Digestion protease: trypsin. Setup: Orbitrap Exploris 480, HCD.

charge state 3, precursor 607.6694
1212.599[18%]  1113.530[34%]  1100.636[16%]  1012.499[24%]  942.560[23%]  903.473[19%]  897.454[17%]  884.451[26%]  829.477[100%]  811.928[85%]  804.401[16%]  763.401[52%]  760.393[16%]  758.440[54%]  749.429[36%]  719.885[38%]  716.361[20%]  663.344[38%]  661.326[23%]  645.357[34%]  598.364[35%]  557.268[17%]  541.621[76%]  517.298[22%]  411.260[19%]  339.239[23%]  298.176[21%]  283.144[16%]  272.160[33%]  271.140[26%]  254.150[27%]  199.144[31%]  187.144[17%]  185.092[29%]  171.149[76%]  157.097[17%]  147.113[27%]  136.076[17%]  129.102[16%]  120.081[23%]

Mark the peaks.
661.33 (y6), 760.39 (y7), 897.45 (y8), 1113.53 (y10), 557.27 (y10++), 1212.60 (y11), 663.34 (y12++), 719.89 (y13++), 763.40 (y14++), 811.93 (y15++), 541.62 (y15+++), 199.14 (b2), 645.36 (b12++), 171.15 (a2), 129.10 (int. GV-CO), 157.10 (int. GV), 185.09 (int. PS), 298.18 (int. PSL), 411.26 (int. PSLL)

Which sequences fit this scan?
VVPSLLVTDHVENSGVR
Estimated confidence: 99%